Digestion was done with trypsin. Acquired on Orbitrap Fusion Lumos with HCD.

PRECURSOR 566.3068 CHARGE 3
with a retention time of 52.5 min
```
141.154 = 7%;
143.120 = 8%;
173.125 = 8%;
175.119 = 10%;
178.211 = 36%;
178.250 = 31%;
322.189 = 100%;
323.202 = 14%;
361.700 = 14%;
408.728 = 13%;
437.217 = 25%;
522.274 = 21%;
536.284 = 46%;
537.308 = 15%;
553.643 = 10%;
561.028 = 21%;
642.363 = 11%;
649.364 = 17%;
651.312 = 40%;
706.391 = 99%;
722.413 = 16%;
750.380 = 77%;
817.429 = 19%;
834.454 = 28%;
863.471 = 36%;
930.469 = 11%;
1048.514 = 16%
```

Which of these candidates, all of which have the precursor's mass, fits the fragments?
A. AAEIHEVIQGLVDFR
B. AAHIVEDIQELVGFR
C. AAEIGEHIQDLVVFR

Selected: A, AAEIHEVIQGLVDFR. The matched b and y ions number 11 for A, 2 for B and 2 for C.

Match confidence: confident, 99%
Peak assignments: 175.119 -> y1; 322.189 -> y2; 437.217 -> y3; 536.284 -> y4; 649.364 -> y5; 706.391 -> y6; 834.454 -> y7; 522.274 -> b5; 651.312 -> b6; 750.380 -> b7; 863.471 -> b8; 817.429 -> y7-NH3; 408.728 -> y7-H2O++